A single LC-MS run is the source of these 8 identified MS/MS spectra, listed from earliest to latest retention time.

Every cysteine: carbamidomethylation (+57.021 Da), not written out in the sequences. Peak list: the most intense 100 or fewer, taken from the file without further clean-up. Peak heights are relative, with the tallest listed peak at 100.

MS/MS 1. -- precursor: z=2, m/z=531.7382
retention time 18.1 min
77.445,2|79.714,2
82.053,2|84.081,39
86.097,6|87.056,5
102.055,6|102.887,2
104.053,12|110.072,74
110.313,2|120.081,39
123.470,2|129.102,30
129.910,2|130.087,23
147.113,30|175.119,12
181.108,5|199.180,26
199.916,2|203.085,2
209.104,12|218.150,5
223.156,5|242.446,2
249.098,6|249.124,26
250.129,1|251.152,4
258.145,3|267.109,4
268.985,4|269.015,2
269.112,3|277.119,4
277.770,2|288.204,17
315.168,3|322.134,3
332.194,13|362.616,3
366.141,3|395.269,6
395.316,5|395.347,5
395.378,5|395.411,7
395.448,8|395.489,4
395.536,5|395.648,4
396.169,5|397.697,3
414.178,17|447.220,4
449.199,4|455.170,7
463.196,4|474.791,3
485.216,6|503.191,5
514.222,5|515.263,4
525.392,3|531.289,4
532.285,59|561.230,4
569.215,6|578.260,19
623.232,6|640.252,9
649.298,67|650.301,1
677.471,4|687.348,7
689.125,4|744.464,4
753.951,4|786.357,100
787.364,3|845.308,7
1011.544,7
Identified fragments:
* 84.081 = Imm-K-NH3
* 87.056 = Imm-N
* 102.055 = Imm-E
* 104.053 = Imm-M
* 110.072 = Imm-H
* 120.081 = Imm-F
* 129.102 = y1-H2O
* 130.087 = y1-NH3
* 147.113 = y1
* 181.108 = internal HA-CO
* 203.085 = internal AM
* 209.104 = internal HA
* 218.150 = y2
* 249.098 = internal EH-H2O
* 249.124 = a2
* 250.129 = a2 M+1
* 267.109 = internal EH
* 277.119 = b2
* 315.168 = y3-NH3
* 332.194 = y3
* 366.141 = b6²⁺
* 396.169 = b3-H2O
* 414.178 = b3
* 447.220 = y4
* 449.199 = y8-H2O²⁺
* 455.170 = internal HAMD
* 485.216 = b4
* 561.230 = y5-NH3
* 578.260 = y5
* 649.298 = y6
* 650.301 = y6 M+1
* 786.357 = y7
* 787.364 = y7 M+1
ID: FEHAMDNAK (prob. 99%)

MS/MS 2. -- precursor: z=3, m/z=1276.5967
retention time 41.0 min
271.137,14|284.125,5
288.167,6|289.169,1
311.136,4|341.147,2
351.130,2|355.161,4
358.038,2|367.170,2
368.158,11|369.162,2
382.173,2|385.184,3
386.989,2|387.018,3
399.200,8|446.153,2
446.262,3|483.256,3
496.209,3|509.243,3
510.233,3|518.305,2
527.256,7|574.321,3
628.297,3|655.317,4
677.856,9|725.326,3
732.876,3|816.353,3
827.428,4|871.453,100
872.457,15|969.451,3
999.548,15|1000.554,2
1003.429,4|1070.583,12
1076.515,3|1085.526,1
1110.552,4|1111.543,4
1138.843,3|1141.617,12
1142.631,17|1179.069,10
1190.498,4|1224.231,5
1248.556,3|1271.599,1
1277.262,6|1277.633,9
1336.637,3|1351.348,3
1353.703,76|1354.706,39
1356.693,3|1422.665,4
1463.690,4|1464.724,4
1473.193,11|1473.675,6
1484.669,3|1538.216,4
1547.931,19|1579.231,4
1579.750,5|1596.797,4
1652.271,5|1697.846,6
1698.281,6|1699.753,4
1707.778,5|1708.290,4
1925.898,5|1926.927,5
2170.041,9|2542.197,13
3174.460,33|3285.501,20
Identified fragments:
* 271.137 = b3
* 284.125 = internal PDA
* 341.147 = internal QPD
* 355.161 = internal PDAA
* 382.173 = b4-NH3
* 385.184 = internal QQQ
* 399.200 = b4
* 446.153 = internal DNDT
* 446.262 = y4
* 483.256 = internal PDAAK
* 509.243 = b5-H2O
* 510.233 = b5-NH3
* 527.256 = b5
* 574.321 = y5
* 628.297 = internal PAEQTT
* 655.317 = b6
* 732.876 = y14-NH3²⁺
* 871.453 = y8
* 872.457 = y8 M+1
* 999.548 = y9
* 1000.554 = y9 M+1
* 1070.583 = y10
* 1076.515 = y20-NH3²⁺
* 1141.617 = y11
* 1353.703 = y13
* 1354.706 = y13 M+1
* 1463.690 = y26-NH3²⁺
* 1464.724 = y14-NH3
* 1473.675 = b13
* 1925.898 = y18
ID: AAQQQQTETATEWWKDNDTNQPDAAKPAEQTTPK (prob. 90%)

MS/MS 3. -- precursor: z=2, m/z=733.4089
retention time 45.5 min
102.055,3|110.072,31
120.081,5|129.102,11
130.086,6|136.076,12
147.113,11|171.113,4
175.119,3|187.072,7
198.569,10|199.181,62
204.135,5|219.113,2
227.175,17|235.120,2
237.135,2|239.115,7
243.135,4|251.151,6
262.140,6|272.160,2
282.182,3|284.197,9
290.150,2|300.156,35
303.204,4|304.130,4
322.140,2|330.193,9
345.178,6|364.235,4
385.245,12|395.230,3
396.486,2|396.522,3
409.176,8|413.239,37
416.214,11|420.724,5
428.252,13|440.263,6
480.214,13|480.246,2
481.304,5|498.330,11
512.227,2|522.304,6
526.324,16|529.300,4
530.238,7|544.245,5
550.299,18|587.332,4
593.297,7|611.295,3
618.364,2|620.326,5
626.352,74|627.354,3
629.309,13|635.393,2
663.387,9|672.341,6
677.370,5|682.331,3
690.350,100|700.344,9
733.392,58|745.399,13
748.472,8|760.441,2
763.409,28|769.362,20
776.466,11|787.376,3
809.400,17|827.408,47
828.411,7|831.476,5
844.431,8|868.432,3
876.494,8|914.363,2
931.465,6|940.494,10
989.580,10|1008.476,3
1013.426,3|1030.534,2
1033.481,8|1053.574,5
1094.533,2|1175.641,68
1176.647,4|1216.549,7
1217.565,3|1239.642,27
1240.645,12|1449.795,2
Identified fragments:
* 102.055 = Imm-E
* 110.072 = Imm-H
* 129.102 = y1-H2O
* 130.086 = y1-NH3
* 147.113 = y1
* 171.113 = internal IG
* 187.072 = internal GE
* 199.181 = a2
* 227.175 = b2
* 235.120 = internal HP
* 243.135 = internal EL
* 251.151 = internal IH
* 262.140 = y2
* 282.182 = internal PIA
* 284.197 = b3
* 300.156 = internal IGE
* 345.178 = y3-CH4SO
* 364.235 = internal LIH
* 385.245 = a4
* 395.230 = b4-H2O
* 409.176 = y3
* 413.239 = b4
* 416.214 = y4-CH4SO
* 480.214 = y4
* 498.330 = a5
* 526.324 = b5
* 529.300 = y5-CH4SO
* 544.245 = internal PIAM[Oxidation]D
* 593.297 = y5
* 620.326 = y11²⁺
* 626.352 = y6-CH4SO
* 627.354 = y6-CH4SO M+1
* 672.341 = y6-H2O
* 690.350 = y6
* 748.472 = a7
* 763.409 = y7-CH4SO
* 776.466 = b7
* 809.400 = y7-H2O
* 827.408 = y7
* 828.411 = y7 M+1
* 876.494 = y8-CH4SO
* 940.494 = y8
* 989.580 = y9-CH4SO
* 1053.574 = y9
* 1175.641 = y11-CH4SO
* 1176.647 = y11-CH4SO M+1
* 1239.642 = y11
* 1240.645 = y11 M+1
ID: IIGELIHPIAM[Oxidation]DK (prob. 99%)

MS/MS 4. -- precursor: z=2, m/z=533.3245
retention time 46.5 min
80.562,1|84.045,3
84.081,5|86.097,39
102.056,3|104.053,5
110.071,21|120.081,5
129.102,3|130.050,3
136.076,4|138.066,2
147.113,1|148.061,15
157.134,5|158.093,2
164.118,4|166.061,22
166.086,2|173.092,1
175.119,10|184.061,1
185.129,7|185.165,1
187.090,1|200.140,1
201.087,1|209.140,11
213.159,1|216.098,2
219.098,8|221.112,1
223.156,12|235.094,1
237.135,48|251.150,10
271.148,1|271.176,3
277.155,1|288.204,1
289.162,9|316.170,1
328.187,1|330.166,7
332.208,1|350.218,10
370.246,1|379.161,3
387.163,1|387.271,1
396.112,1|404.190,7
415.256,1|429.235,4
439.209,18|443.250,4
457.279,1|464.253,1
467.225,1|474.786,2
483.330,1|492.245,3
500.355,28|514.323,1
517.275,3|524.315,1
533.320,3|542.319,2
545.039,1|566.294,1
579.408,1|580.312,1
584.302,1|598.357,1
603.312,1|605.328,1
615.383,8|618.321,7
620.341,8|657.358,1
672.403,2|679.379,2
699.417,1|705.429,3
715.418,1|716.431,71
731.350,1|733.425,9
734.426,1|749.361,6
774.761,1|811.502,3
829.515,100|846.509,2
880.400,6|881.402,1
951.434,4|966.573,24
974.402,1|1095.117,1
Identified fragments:
* 86.097 = Imm-L/I
* 110.071 = Imm-H
* 158.093 = y1-NH3
* 175.119 = y1
* 185.165 = internal LV-CO
* 209.140 = a2
* 213.159 = internal LV
* 223.156 = internal HI-CO
* 237.135 = b2
* 251.150 = internal HI
* 271.176 = y2-NH3
* 288.204 = y2
* 328.187 = internal DLV
* 330.166 = internal ITD
* 332.208 = b3-H2O
* 350.218 = b3
* 370.246 = y3-NH3
* 387.271 = y3
* 429.235 = internal TDLV
* 443.250 = internal ITDL
* 467.225 = internal HITD
* 474.786 = y8-H2O²⁺
* 483.330 = y4-NH3
* 500.355 = y4
* 524.315 = precursor-H2O²⁺
* 566.294 = b5
* 598.357 = y5-NH3
* 615.383 = y5
* 679.379 = b6
* 716.431 = y6
* 811.502 = y7-H2O
* 829.515 = y7
* 966.573 = y8
ID: VHITDLVLR (prob. 99%)
Probably mixed in: IAMMTLDGGR, charge 2, m/z 532.76; its peaks: b2 185.129, y3 289.162, b3 316.170, y4 404.190, y5 517.275, y6 618.321, y7 749.361, y8 880.400, y9 951.434

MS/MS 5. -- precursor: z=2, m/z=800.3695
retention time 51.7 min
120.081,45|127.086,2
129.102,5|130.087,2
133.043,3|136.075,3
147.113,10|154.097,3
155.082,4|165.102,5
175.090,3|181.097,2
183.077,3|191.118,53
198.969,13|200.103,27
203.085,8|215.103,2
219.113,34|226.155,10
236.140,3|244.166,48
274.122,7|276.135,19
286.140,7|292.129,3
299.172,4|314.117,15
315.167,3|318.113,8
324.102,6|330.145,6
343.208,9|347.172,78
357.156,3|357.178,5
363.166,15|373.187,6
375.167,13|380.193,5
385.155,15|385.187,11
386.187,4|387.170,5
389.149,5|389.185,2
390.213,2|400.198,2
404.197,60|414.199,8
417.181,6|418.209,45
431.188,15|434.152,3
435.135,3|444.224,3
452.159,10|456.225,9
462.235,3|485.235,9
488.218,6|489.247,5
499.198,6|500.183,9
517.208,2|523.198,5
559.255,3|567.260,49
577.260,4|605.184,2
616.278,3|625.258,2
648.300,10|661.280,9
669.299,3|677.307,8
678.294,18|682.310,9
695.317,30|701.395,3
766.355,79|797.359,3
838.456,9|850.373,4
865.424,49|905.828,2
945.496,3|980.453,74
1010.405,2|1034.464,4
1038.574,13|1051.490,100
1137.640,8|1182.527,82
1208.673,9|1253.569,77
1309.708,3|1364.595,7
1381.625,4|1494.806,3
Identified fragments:
* 120.081 = Imm-F
* 129.102 = y1-H2O
* 130.087 = y1-NH3
* 133.043 = Imm-C(cam)
* 136.075 = Imm-Y
* 147.113 = y1
* 175.090 = internal AM-CO
* 191.118 = a2
* 200.103 = internal QA
* 203.085 = internal AM
* 215.103 = internal DV
* 219.113 = b2
* 226.155 = y2-H2O
* 244.166 = y2
* 274.122 = internal AMA
* 276.135 = internal FQ
* 286.140 = internal ADV
* 292.129 = internal QY
* 299.172 = internal VAQ
* 318.113 = internal MAD
* 324.102 = internal YC
* 330.145 = b3-NH3
* 347.172 = b3
* 357.178 = internal ADVA
* 363.166 = internal AQY
* 386.187 = y3-H2O
* 387.170 = y3-NH3
* 389.149 = internal AMAD
* 390.213 = a4
* 400.198 = b4-H2O
* 404.197 = y3
* 414.199 = internal DVAQ
* 417.181 = internal MADV
* 418.209 = b4
* 452.159 = internal QYC
* 523.198 = internal AQYC
* 567.260 = y4
* 678.294 = y5-NH3
* 682.310 = y12-H2O²⁺
* 695.317 = y5
* 766.355 = y6
* 865.424 = y7
* 980.453 = y8
* 1034.464 = y9-NH3
* 1051.490 = y9
* 1182.527 = y10
* 1253.569 = y11
* 1364.595 = y12-NH3
* 1381.625 = y12
ID: AFQAMADVAQYCPK (prob. 99%)
Probably mixed in: SQVFSTAADGQTAVSIHVLQGER, charge 3, m/z 801.08; its peaks: b3 315.167, b4 462.235, y6 701.395, y7 838.456, y9 1038.574, y10 1137.640, y11 1208.673, y14 1494.806

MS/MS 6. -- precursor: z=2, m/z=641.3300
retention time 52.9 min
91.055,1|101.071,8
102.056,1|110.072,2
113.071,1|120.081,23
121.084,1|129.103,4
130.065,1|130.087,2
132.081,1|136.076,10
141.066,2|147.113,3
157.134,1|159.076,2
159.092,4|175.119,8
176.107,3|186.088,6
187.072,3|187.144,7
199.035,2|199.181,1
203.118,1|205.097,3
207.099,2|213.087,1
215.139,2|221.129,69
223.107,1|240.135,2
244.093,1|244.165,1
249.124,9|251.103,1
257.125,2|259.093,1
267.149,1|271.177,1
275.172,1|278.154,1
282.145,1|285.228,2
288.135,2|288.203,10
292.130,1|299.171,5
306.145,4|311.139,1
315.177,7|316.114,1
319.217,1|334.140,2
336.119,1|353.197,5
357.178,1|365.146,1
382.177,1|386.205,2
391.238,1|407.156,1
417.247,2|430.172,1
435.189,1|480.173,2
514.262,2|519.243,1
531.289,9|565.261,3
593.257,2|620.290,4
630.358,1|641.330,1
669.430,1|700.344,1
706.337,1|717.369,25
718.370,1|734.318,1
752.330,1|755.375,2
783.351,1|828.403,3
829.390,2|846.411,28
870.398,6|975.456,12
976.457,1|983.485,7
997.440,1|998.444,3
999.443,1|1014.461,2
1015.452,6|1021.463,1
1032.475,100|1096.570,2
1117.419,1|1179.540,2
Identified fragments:
* 129.103 = y1-H2O
* 130.087 = y1-NH3
* 136.076 = Imm-Y
* 147.113 = y1
* 186.088 = b2
* 271.177 = a3
* 278.154 = y2
* 282.145 = b3-NH3
* 299.171 = b3
* 391.238 = y3
* 641.330 = precursor²⁺
* 755.375 = y6
* 870.398 = y7
* 983.485 = y8
* 1096.570 = y9
ID: NAILDSNYLMK (prob. 90%)
Probably mixed in: TFGEEWNELR, charge 2, m/z 640.80; its peaks: y1 175.119, b2 249.124, y2 288.203, b3 306.145, y3 417.247, b4 435.189, y4 531.289, y5 717.369, y6 846.411, y7 975.456, y8 1032.475, y9 1179.540

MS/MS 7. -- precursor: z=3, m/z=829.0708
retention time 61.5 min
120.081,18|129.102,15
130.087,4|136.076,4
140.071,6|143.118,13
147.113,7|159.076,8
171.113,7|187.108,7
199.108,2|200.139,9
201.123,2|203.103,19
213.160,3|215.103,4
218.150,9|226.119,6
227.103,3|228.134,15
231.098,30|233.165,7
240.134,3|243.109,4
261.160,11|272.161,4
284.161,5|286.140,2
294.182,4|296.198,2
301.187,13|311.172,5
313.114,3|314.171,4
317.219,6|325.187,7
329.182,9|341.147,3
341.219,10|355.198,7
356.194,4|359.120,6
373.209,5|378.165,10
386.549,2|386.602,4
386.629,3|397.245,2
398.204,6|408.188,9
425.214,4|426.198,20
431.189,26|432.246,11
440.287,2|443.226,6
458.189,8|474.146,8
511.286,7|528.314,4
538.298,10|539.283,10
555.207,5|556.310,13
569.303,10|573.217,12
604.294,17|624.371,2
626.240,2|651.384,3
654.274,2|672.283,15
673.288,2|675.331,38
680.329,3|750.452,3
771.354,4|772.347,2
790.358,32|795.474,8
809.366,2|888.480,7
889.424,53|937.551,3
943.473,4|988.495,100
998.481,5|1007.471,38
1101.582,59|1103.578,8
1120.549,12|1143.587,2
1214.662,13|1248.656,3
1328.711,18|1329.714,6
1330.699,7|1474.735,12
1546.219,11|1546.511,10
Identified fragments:
* 120.081 = Imm-F
* 129.102 = y1-H2O
* 130.087 = y1-NH3
* 147.113 = y1
* 203.103 = a2
* 231.098 = b2
* 294.182 = y2
* 378.165 = b3
* 680.329 = y5
* 809.366 = y6
* 1007.471 = y8
* 1120.549 = y9
* 1248.656 = y10
* 1474.735 = y12
ID: TEFLFMQNPEKLPTEEEQFK (prob. 99%)

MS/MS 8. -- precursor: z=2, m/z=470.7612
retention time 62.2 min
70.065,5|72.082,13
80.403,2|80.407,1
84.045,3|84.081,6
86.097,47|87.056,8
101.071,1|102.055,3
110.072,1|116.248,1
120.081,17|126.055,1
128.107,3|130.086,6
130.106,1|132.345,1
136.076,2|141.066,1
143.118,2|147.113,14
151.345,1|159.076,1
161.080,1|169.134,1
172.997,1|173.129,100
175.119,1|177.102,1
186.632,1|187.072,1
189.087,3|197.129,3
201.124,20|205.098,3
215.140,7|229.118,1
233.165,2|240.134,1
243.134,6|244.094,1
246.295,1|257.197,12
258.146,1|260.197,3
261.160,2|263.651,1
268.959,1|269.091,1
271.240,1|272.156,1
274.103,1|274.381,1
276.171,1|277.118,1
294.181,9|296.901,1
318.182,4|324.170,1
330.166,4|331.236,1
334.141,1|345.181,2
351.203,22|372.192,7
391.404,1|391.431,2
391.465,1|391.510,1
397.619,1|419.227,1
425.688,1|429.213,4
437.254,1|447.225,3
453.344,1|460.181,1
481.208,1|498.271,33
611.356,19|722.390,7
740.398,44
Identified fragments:
* 84.045 = Imm-E-H2O
* 84.081 = Imm-K-NH3
* 86.097 = Imm-L/I
* 102.055 = Imm-E
* 120.081 = Imm-F
* 130.086 = y1-NH3
* 147.113 = y1
* 173.129 = a2
* 177.102 = internal FG-CO
* 201.124 = b2
* 205.098 = internal FG
* 215.140 = internal LE-CO
* 233.165 = internal IF-CO
* 243.134 = internal LE
* 261.160 = internal IF
* 276.171 = y2-H2O
* 294.181 = y2
* 318.182 = internal IFG
* 330.166 = b3
* 351.203 = y3
* 447.225 = internal EIFG
* 498.271 = y4
* 611.356 = y5
* 722.390 = y6-H2O
* 740.398 = y6
ID: SLEIFGFK (prob. 99%)

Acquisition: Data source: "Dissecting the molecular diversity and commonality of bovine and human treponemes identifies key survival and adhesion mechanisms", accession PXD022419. Sample conditions: organism: Treponema phagedenis; material: cell pellet. The digestion used trypsin. Measurements were performed with Q Exactive as the instrument.